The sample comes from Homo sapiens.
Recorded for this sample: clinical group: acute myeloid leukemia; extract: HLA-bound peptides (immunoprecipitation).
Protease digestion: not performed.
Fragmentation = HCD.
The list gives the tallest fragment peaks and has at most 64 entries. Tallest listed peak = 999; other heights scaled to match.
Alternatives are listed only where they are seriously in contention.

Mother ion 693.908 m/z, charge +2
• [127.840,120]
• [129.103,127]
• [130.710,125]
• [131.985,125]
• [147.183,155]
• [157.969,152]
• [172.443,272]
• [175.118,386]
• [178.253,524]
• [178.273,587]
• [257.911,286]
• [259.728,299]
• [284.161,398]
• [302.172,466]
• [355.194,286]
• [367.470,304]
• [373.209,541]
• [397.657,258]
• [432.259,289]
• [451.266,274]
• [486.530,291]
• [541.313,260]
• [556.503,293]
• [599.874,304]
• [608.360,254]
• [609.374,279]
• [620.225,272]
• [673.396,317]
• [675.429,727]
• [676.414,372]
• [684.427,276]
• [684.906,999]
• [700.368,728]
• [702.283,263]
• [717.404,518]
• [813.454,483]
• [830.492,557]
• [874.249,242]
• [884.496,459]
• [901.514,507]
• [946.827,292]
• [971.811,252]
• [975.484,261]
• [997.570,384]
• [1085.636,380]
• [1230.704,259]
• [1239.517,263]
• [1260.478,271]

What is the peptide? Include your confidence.
STIALALGVERTR
Est. probability: 99%

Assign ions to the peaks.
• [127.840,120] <?>
• [129.103,127] <?>
• [130.710,125] <?>
• [131.985,125] <?>
• [147.183,155] <?>
• [157.969,152] <?>
• [172.443,272] <?>
• [175.118,386] <y1>
• [178.253,524] <?>
• [178.273,587] <?>
• [257.911,286] <?>
• [259.728,299] <?>
• [284.161,398] <b3-H2O>
• [302.172,466] <b3>
• [355.194,286] <b4-H2O>
• [367.470,304] <?>
• [373.209,541] <b4>
• [397.657,258] <?>
• [432.259,289] <?>
• [451.266,274] <y8^2>
• [486.530,291] <?>
• [541.313,260] <?>
• [556.503,293] <?>
• [599.874,304] <y11^2>
• [608.360,254] <?>
• [609.374,279] <?>
• [620.225,272] <?>
• [673.396,317] <?>
• [675.429,727] <?>
• [676.414,372] <?>
• [684.427,276] <?>
• [684.906,999] <precursor-H2O^2>
• [700.368,728] <y6-NH3>
• [702.283,263] <?>
• [717.404,518] <y6>
• [813.454,483] <y7-NH3>
• [830.492,557] <y7>
• [874.249,242] <?>
• [884.496,459] <y8-NH3>
• [901.514,507] <y8>
• [946.827,292] <?>
• [971.811,252] <?>
• [975.484,261] <?>
• [997.570,384] <y9-NH3>
• [1085.636,380] <y10>
• [1230.704,259] <?>
• [1239.517,263] <?>
• [1260.478,271] <?>